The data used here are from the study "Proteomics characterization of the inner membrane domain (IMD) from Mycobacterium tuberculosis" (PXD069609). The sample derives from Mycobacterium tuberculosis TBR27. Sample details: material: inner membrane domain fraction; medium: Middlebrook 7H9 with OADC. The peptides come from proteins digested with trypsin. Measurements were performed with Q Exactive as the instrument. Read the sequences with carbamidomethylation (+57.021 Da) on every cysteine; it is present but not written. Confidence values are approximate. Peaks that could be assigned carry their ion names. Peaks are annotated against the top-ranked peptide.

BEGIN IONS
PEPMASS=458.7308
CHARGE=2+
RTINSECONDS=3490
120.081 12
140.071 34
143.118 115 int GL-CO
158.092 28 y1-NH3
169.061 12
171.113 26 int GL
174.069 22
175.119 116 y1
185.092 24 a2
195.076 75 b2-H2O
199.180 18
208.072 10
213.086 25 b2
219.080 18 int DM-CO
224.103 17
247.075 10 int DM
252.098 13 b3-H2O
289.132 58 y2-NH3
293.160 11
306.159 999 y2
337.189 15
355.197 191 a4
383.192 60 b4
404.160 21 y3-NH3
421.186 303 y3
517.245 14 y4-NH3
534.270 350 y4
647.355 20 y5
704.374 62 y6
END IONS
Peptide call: (-17.03)-QTGLLDMR
Chance of being right: 99%
Calculated monoisotopic mass: 915.4484 Da; Precursor error: -1.5 ppm; Intensity explained: 94%; Backbone bonds with an ion: 6 of 7; Organism: Mycobacterium tuberculosis; Order not fixed by the main ion series: Q1-T2